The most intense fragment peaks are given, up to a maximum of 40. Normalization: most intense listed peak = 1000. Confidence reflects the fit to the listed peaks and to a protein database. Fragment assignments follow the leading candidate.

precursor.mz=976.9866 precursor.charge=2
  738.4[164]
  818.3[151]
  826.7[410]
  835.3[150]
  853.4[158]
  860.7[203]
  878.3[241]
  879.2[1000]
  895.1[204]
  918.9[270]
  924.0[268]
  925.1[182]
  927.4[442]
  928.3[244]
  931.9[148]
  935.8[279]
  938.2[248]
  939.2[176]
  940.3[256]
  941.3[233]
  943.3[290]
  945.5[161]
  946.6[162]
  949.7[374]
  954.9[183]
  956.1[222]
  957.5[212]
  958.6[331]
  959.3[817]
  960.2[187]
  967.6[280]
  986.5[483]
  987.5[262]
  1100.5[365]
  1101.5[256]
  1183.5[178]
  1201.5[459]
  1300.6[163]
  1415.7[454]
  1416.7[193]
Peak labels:
y9	986.5
y11	1201.5
y13	1415.7
y15^2+	826.7
y10	1100.5
y9 M+1	987.5
y10 M+1	1101.5
y13 M+1	1416.7
y11-H2O	1183.5
y12	1300.6
b8	853.4
y7	818.3
b8-H2O	835.3
Call: ATEHVDVTNPATQEVVSR
Conf.: 0.90
Mods: none
Elemental formula: C81H133N25O31
Mass error: -0.7 ppm
Precursor neutral mass: 1951.959 Da
Order taken from the database: A1-E3, H4-V5, P10-A11, T12-R18

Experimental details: Enzyme used for proteolysis: trypsin. Method used for fragmentation: CID. MS2 resolution: low (0.5 m/z tolerance).